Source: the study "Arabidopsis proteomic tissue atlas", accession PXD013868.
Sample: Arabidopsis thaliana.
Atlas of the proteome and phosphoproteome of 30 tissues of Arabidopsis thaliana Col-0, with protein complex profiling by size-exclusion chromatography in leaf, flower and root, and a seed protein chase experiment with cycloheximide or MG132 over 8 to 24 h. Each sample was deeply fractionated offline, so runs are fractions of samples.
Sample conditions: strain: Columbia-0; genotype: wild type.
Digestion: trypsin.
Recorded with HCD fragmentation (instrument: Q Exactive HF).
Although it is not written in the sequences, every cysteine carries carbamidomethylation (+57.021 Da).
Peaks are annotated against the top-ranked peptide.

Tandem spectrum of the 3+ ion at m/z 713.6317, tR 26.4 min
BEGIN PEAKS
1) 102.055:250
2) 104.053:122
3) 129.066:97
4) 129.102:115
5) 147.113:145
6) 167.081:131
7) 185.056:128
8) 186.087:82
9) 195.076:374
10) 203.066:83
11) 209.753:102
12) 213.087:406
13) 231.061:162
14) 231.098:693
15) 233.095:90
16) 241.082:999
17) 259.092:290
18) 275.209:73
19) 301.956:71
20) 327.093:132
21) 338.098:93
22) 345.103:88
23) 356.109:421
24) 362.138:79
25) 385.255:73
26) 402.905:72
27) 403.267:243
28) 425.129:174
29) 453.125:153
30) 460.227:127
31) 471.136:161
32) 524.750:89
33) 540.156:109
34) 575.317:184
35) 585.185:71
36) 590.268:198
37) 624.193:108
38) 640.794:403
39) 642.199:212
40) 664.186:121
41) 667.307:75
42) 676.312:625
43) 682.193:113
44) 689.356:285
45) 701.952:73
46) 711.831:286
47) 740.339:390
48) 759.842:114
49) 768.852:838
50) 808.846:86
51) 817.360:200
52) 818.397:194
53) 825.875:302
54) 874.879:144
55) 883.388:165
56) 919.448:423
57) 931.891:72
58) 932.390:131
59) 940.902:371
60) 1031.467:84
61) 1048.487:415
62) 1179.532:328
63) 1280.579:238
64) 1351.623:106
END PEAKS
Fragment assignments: 147.113 [y1 +K] | 275.209 [y2 +K] | 403.267 [y3 +Q] | 575.317 [y5 +GD] | 689.356 [y6 +N] | 818.397 [y7 +E] | 919.448 [y8 +T] | 460.227 [y8^2] | 1048.487 [y9 +E] | 524.750 [y9^2] | 1179.532 [y10 +M] | 590.268 [y10^2] | 1280.579 [y11 +T] | 640.794 [y11^2] | 1351.623 [y12 +A] | 676.312 [y12^2] | 711.831 [y13^2 +A] | 740.339 [y14^2 +G] | 768.852 [y15^2 +G] | 825.875 [y16^2 +N] | 883.388 [y17^2 +D] | 940.902 [y18^2 +D] | 259.092 [b2 +EE] | 129.102 [y1-H2O] | 385.255 [y3-H2O] | 1031.467 [y9-NH3] | 667.307 [y12-H2O^2] | 759.842 [y15-H2O^2] | 817.360 [y16-NH3^2] | 874.879 [y17-NH3^2] | 931.891 [y18-H2O^2] | 932.390 [y18-NH3^2] | 241.082 [b2-H2O] | 356.109 [b3-H2O] | 471.136 [b4-H2O] | 585.185 [b5-H2O] | 642.199 [b6-H2O] | 102.055 [a1] | 231.098 [a2] | 129.066 [int. GA] | 186.087 [int. GGA] | 203.066 [int. DD-CO] | 231.061 [int. DD] | 233.095 [int. TM] | 345.103 [int. DDN] | 362.138 [int. TME] | 104.053 [Imm-M]
Hits:
  EEDDNGGAATMETENGDQKK - 0.99
Modified residues: none; Elemental formula: C82H131N25O40S; Calculated monoisotopic mass: 2137.8706 Da; Mass error: +1.3 ppm; Bond coverage: 17 of 19; Neutral mass: 2137.873 Da; Order not shown by the fragments: G16-D17